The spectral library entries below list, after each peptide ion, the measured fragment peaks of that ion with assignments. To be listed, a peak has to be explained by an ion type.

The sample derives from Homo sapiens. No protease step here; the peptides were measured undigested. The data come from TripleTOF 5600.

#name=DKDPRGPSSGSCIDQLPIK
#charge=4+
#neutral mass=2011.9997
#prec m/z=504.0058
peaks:
147.113,0.16 (y1)
357.248,0.47 (y3)
359.159,0.24 (b3)
470.335,0.24 (y4)
581.369,0.21 (y5-NH3)
598.391,0.23 (y5)
696.390,0.14 (y6-NH3)
708.333,0.20 (b14(2+))
713.421,1.00 (y6)
772.343,0.19 (b15(2+))
826.496,0.21 (y7)
1066.503,0.17 (b11-H2O)
1084.486,0.34 (b11)
1187.508,0.34 (b12)
1300.589,0.34 (b13)
END
Estimated confidence: almost certain

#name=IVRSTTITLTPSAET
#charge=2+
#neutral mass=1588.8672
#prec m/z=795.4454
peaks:
231.094,0.08 (y2-H2O)
238.117,0.12 (int. PSA-H2O)
256.128,0.10 (int. PSA)
385.169,0.19 (int. PSAE)
486.224,0.15 (y5-H2O)
504.234,0.45 (y5)
605.272,0.08 (y6)
658.401,0.08 (b6)
743.481,0.07 (a7)
771.470,0.16 (b7)
854.512,0.10 (b8-H2O)
872.523,0.13 (b8)
957.620,0.11 (a9)
985.603,0.17 (b9)
1058.658,0.24 (a10)
1068.637,0.21 (b10-H2O)
1086.656,1.00 (b10)
1242.739,0.08 (a12)
1270.774,0.08 (b12)
1341.773,0.09 (b13)
END
Estimated confidence: almost certain

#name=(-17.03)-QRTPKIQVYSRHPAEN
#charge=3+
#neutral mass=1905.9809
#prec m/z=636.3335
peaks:
110.074,0.76 (imm H)
136.074,0.34 (imm Y)
268.139,1.00 (b2)
341.189,0.30 (a3)
369.194,0.32 (b3)
594.336,0.61 (b5)
689.416,0.45 (b6-H2O)
810.379,0.37 (y7)
956.414,0.31 (y8-NH3)
973.449,0.72 (y8)
1055.504,0.24 (y9-NH3)
1072.514,0.28 (y9)
1449.803,0.30 (a12)
1477.815,0.51 (b12)
1645.881,0.27 (b14)
END
Estimated confidence: almost certain

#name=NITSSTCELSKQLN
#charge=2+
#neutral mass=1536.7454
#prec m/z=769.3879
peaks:
133.063,0.20 (y1)
200.140,1.00 (a2)
211.110,0.13 (b2-NH3)
228.129,0.88 (b2)
329.183,0.18 (b3)
374.201,0.13 (y3)
502.295,0.23 (y4)
589.323,0.22 (y5)
813.455,0.13 (y7-H2O)
934.490,0.15 (y8)
1035.499,0.23 (y9)
1122.561,0.16 (y10)
1164.570,0.21 (b11)
1209.581,0.14 (y11)
1292.619,0.60 (b12)
1310.623,0.29 (y12)
1537.764,0.27 (p)
END
Estimated confidence: almost certain

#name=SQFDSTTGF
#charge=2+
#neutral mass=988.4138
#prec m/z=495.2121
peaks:
166.084,1.00 (y1)
216.104,0.21 (b2)
512.238,0.22 (y5)
565.217,0.21 (b5)
749.310,0.19 (b7-H2O)
767.321,0.19 (b7)
806.330,0.40 (b8-H2O)
824.340,0.29 (b8)
END
Estimated confidence: almost certain

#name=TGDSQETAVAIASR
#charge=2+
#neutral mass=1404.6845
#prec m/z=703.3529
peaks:
333.187,0.68 (y3)
343.125,0.30 (b4-H2O)
489.190,0.35 (b5)
517.312,1.00 (y5)
687.416,0.28 (y7)
694.335,0.38 (p-H2O(2+))
772.328,0.29 (b8-H2O)
788.462,0.79 (y8)
889.386,0.30 (b9)
917.502,0.83 (y9)
960.421,0.31 (b10)
1028.515,0.32 (y10-NH3)
1045.580,0.43 (y10)
1132.610,0.33 (y11)
END
Estimated confidence: almost certain